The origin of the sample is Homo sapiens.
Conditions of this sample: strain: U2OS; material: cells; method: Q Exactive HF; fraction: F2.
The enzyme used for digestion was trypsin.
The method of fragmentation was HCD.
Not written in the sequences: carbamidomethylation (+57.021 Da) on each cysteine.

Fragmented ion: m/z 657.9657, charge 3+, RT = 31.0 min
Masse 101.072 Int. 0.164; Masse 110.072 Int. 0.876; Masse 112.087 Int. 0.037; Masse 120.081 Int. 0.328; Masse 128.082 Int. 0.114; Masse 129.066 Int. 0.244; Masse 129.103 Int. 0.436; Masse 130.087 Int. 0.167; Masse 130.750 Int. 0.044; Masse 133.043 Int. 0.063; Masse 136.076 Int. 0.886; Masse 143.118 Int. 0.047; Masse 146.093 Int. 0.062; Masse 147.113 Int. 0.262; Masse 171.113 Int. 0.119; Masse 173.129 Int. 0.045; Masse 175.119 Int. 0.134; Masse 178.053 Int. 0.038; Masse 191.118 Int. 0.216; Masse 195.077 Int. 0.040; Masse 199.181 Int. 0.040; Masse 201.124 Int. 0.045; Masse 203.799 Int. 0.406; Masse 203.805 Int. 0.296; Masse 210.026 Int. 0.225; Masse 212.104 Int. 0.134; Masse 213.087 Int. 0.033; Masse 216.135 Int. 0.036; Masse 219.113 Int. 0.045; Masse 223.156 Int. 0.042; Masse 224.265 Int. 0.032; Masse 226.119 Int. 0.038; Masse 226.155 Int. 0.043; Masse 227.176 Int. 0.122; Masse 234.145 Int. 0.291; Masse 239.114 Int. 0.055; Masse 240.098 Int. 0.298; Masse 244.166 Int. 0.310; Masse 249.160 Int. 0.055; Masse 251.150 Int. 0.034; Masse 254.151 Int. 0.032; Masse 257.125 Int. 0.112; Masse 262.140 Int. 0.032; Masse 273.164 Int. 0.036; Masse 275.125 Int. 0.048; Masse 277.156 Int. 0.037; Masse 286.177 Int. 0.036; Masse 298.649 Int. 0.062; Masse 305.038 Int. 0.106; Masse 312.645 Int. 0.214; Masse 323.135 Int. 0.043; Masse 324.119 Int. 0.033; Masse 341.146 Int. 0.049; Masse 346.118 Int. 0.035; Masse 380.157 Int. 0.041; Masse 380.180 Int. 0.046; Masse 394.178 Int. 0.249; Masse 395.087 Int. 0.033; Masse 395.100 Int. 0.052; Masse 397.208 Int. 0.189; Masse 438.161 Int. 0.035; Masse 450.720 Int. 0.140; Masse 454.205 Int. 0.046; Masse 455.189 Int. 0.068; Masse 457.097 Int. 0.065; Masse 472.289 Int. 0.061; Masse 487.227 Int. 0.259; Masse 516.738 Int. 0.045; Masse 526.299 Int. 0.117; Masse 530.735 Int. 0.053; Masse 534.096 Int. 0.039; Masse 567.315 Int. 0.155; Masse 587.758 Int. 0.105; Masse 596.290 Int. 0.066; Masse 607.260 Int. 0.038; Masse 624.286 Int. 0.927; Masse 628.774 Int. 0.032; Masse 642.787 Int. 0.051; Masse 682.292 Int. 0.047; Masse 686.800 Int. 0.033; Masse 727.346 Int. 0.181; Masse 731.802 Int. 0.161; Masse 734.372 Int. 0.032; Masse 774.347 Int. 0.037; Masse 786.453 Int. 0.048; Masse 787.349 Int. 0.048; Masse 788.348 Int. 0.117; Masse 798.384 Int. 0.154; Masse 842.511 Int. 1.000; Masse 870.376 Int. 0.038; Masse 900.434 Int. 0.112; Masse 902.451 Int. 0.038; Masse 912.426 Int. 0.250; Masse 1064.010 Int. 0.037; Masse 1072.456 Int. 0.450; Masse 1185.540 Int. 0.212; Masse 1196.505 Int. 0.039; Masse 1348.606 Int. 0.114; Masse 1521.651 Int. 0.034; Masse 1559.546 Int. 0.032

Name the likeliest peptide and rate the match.
RDGTGHYLCNACGLYSK, 0.99

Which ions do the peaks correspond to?
147.113,y1
234.145,y2
397.208,y3
567.315,y5
727.346,y6
798.384,y7
912.426,y8
1072.456,y9
1185.540,y10
1348.606,y11
487.227,b5
624.286,b6
312.645,b6^2
787.349,b7
394.178,b7^2
900.434,b8
450.720,b8^2
530.735,b9^2
587.758,b10^2
731.802,b13^2
788.348,b14^2
129.103,y1-H2O
130.087,y1-NH3
216.135,y2-H2O
380.180,y3-NH3
607.260,b6-NH3
596.290,a6
143.118,internal GL-CO
171.113,internal GL
249.160,internal YL-CO
277.156,internal YL
346.118,internal CNA
110.072,imm. H
112.087,imm. R-NH3
133.043,imm. C(cam)
136.076,imm. Y